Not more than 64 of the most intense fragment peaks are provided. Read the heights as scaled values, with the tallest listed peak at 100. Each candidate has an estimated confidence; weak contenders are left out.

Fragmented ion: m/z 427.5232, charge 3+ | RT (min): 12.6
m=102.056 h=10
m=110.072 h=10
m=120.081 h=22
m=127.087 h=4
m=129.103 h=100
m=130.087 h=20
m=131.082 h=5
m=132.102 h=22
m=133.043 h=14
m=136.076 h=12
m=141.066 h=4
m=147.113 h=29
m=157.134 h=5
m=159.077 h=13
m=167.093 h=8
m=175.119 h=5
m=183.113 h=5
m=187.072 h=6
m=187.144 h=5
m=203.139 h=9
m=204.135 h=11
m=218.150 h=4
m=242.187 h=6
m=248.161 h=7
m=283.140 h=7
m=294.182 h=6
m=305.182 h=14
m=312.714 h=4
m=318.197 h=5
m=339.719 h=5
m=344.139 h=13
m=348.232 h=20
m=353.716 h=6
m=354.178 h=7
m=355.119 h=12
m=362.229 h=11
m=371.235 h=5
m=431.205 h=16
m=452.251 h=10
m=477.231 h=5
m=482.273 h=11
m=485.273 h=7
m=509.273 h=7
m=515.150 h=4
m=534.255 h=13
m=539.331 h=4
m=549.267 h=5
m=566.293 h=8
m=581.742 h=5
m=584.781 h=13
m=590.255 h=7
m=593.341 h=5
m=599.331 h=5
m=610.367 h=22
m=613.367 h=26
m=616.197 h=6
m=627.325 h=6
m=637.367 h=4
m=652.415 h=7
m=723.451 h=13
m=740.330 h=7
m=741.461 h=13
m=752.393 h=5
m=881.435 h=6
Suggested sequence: TC[+57.0215]H[+57.0215]C[+57.0215]VNFGTK
Estimated probability: 85%
Modified residues: carbamidomethylation on C2, carbamidomethylation on H3 and carbamidomethylation on C4 | Mass error: +3.1 ppm | Intensity explained: 38% | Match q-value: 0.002 | Source protein: Cysteine and glycine-rich protein 1-like (LOC116306377, A0A6P8IYN5) | Location: 66-75 | Precursor neutral mass: 1279.548 Da | Order not shown by the fragments: C2-C4
Fragment annotation: {"y1-H2O": 129.103, "y1": 147.113, "Imm-F": 120.081, "y1-NH3": 130.087, "y3": 305.182, "Imm-C(cam)": 133.043, "y4": 452.251, "Imm-H": 110.072, "y5": 566.293, "y2": 248.161, "y9^2+": 590.255, "b4": 616.197, "y9-NH3^2+": 581.742, "y5-NH3": 549.267, "C[+57.0215]H[+57.0215]C[+57.0215] internal": 515.150}

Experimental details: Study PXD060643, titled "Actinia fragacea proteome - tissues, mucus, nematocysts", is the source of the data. This sample is of Actinia fragacea origin. Sample details: extract: SDT buffer protein extract, trypsin digest. Proteins were cut into peptides with trypsin. MS/MS on Q Exactive HF, fragmentation by HCD.